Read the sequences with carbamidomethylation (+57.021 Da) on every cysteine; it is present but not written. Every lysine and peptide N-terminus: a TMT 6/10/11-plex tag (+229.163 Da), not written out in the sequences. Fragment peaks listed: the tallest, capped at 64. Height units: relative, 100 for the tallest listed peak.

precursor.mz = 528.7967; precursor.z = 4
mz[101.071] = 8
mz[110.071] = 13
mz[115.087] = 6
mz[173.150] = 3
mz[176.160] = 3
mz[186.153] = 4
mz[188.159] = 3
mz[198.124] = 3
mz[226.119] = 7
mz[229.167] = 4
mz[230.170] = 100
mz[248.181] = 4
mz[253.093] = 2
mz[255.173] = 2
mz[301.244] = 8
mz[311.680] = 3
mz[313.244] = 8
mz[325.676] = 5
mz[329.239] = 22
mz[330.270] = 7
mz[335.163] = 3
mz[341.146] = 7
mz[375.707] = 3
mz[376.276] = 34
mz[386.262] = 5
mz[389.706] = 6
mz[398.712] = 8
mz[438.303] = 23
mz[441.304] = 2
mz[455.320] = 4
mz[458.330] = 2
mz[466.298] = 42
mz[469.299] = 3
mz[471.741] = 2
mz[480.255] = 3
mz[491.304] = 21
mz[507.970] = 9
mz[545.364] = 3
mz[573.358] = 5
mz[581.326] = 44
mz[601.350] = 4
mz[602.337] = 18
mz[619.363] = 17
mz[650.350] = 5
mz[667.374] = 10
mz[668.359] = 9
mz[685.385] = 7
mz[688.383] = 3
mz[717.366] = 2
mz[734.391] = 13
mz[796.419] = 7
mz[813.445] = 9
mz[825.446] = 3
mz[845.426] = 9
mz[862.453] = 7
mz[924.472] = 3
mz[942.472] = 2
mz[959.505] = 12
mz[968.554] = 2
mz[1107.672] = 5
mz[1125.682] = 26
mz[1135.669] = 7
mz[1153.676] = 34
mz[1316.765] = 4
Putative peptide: VHDSQKPQDQDK (confident, 99%)
Mods: only the fixed ones | Calculated monoisotopic mass: 2111.1580 Da | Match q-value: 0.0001 | Observed mass: 2111.158 Da | Order taken from the database: none
Assigned peaks: 230.170 = tag ion | 581.326 = b(3) | 466.298 = b(2) | 376.276 = y(1) | 1153.676 = b(6) | 1125.682 = a(6) | 438.303 = a(2) | 329.239 = b(1) | 491.304 = y(2) | 602.337 = y(3)-NH3 | 619.363 = y(3) | 734.391 = y(4) | 110.071 = H immonium | 959.505 = y(6) | 845.426 = y(5)-NH3 | 668.359 = b(4) | 101.071 = Q immonium | 301.244 = a(1) | 398.712 = b(5)(2+) | 341.146 = int(PQD) | 796.419 = b(5) | 1135.669 = b(6)-H2O | 226.119 = int(PQ) | 862.453 = y(5) | 389.706 = b(5)-H2O(2+) | 325.676 = b(4)-H2O(2+) | 650.350 = b(4)-H2O | 573.358 = int(SQK) | 455.320 = int(KP) | 1316.765 = y(7) | 601.350 = y(3)-H2O | 198.124 = int(PQ-CO) | 480.255 = y(6)(2+) | 688.383 = int(DSQK) | 253.093 = int(HD) | 717.366 = y(4)-NH3 | 471.741 = y(6)-NH3(2+) | 942.472 = y(6)-NH3

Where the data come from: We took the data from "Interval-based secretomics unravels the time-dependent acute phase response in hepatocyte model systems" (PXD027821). The sample derives from Homo sapiens. Sample conditions: material: secretome (cell culture supernatant). Protease for the digest: trypsin. The mass spectrometer was Q Exactive.